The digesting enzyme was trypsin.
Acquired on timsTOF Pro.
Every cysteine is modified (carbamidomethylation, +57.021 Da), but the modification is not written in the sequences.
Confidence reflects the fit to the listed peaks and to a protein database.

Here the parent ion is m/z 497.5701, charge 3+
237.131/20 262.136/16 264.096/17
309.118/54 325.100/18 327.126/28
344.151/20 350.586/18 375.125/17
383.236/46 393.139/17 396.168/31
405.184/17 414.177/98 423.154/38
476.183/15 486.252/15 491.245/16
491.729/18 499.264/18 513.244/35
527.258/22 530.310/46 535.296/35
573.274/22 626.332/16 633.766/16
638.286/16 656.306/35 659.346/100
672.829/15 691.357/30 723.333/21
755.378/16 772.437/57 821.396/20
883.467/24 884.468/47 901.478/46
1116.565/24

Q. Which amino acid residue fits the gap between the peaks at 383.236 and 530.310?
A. The two peaks differ by 147.074; this matches phenylalanine (F), residue mass 147.068.

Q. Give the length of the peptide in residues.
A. It contains 12 residues.

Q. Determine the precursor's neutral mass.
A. That works out to 1489.688 Da: (m/z − 1.00728) × 3.

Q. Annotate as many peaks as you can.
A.
| m/z | ion |
|---|---|
| 383.236 | y3 |
| 530.310 | y4 |
| 659.346 | y5 |
| 772.437 | y6 |
| 901.478 | y7 |
| 1116.565 | y9 |
| 883.467 | y7-18 |
| 884.468 | y7-17 |
| 396.168 | int. EFH-18 |
| 414.177 | int. EFH |
| 513.244 | int. EFHV |
| 527.258 | int. IEFH |

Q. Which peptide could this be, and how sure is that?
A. MDQSQEIEFHVK
Confidence: high, 99%

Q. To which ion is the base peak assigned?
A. At m/z 659.346 the ion is y5, which denotes the last 5 residues (EFHVK), charge 1+.